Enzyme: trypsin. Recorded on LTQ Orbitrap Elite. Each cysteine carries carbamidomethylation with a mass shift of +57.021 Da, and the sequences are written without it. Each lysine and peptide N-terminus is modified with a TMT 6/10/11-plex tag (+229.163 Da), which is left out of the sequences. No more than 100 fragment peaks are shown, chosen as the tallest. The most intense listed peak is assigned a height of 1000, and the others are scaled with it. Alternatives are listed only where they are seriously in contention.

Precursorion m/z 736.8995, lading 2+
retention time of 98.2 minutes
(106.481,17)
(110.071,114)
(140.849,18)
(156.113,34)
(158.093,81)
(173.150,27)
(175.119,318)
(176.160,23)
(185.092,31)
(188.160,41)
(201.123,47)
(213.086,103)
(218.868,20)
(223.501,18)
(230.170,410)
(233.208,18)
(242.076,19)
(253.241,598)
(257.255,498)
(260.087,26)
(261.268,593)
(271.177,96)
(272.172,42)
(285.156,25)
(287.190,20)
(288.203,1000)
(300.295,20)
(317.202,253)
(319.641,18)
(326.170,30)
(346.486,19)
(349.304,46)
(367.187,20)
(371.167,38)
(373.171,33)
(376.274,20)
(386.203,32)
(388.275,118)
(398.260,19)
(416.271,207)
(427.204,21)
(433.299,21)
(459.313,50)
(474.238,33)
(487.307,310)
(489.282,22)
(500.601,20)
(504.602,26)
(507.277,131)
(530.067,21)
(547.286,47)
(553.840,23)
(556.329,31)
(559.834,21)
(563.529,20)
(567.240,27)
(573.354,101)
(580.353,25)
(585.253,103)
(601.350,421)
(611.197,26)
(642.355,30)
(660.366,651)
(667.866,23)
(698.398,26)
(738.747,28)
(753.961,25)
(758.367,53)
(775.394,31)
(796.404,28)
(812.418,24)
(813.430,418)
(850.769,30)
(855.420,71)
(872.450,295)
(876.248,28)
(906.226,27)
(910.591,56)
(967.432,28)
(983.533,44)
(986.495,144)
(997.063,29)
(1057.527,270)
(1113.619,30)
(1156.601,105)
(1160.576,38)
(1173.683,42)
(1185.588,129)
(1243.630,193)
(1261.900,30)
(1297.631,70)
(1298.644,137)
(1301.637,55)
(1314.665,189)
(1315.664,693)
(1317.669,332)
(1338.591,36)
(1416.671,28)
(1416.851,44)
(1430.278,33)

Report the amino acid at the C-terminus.
Residue: arginine (R).

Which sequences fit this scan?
{"SVANPDLGSDLR": "99%"}

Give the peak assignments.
{"y1 +R": 175.12, "y2 +L": 288.20, "y5 +GSD": 547.29, "y6 +L": 660.37, "y7 +D": 775.39, "y8 +P": 872.45, "y9 +N": 986.50, "y10 +A": 1057.53, "y11 +V": 1156.60, "b1 +S": 317.20, "b2 +V": 416.27, "b3 +A": 487.31, "b4 +N": 601.35, "b5 +P": 698.40, "b6 +D": 813.43, "b8 +LG": 983.53, "b10 +SD": 1185.59, "y1-NH3": 158.09, "y2-NH3": 271.18, "y3-NH3": 386.20, "y6-H2O": 642.36, "y7-NH3": 758.37, "y8-NH3": 855.42, "b2-H2O": 398.26, "b6-NH3": 796.40, "a2": 388.28, "a3": 459.31, "a4": 573.35, "internal PD-CO": 185.09, "internal PD": 213.09, "internal GSD-H2O": 242.08, "internal GSD": 260.09, "internal VAN": 285.16, "internal PDL": 326.17, "internal DLGS": 373.17, "internal PDLGSD": 585.25, "intact tag": 230.17}

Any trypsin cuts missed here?
No, none.

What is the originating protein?
Spectrin beta (MGAL_10B018928, A0A8B6F9T9), residues 1502 to 1513.